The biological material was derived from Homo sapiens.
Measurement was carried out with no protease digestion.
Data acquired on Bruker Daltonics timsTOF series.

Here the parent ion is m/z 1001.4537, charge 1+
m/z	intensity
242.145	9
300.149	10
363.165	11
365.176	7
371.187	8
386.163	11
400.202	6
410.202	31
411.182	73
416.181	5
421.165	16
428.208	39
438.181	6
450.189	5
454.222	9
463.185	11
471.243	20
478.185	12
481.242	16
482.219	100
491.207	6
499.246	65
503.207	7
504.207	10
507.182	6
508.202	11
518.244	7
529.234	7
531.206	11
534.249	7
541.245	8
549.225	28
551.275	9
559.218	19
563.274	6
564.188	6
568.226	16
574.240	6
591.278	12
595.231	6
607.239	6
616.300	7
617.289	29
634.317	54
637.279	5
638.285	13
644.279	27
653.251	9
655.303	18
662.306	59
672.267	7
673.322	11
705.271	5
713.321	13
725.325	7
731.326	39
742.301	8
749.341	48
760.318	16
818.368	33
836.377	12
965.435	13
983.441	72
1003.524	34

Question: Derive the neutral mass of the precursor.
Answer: Computed: 1000.446 Da. Method: (m/z − 1.00728) × 1.

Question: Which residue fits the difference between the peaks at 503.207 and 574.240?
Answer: They sit 71.033 apart, and that matches alanine (A) (residue mass 71.037).

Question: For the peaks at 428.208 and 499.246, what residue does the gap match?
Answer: Observed difference: 71.038. Matching residue: alanine (A). Residue mass: 71.037.

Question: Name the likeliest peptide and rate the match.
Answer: QIADAYSSF, firm

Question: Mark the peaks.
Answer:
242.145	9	b(2)
300.149	10	int(IAD)
363.165	11	unknown
365.176	7	unknown
371.187	8	int(IADA)
386.163	11	unknown
400.202	6	unknown
410.202	31	b(4)-18
411.182	73	b(4)-17
416.181	5	unknown
421.165	16	int(ADAY)
428.208	39	b(4)
438.181	6	unknown
450.189	5	unknown
454.222	9	unknown
463.185	11	unknown
471.243	20	a(5)
478.185	12	unknown
481.242	16	b(5)-18
482.219	100	b(5)-17
491.207	6	unknown
499.246	65	b(5)
503.207	7	y(4)
504.207	10	unknown
507.182	6	unknown
508.202	11	unknown
518.244	7	unknown
529.234	7	unknown
531.206	11	unknown
534.249	7	unknown
541.245	8	unknown
549.225	28	unknown
551.275	9	unknown
559.218	19	unknown
563.274	6	unknown
564.188	6	unknown
568.226	16	unknown
574.240	6	y(5)
591.278	12	unknown
595.231	6	unknown
607.239	6	unknown
616.300	7	unknown
617.289	29	unknown
634.317	54	a(6)
637.279	5	unknown
638.285	13	unknown
644.279	27	b(6)-18
653.251	9	unknown
655.303	18	unknown
662.306	59	b(6)
672.267	7	unknown
673.322	11	unknown
705.271	5	unknown
713.321	13	unknown
725.325	7	unknown
731.326	39	b(7)-18
742.301	8	y(7)-18
749.341	48	b(7)
760.318	16	y(7)
818.368	33	b(8)-18
836.377	12	b(8)
965.435	13	unknown
983.441	72	p-18
1003.524	34	unknown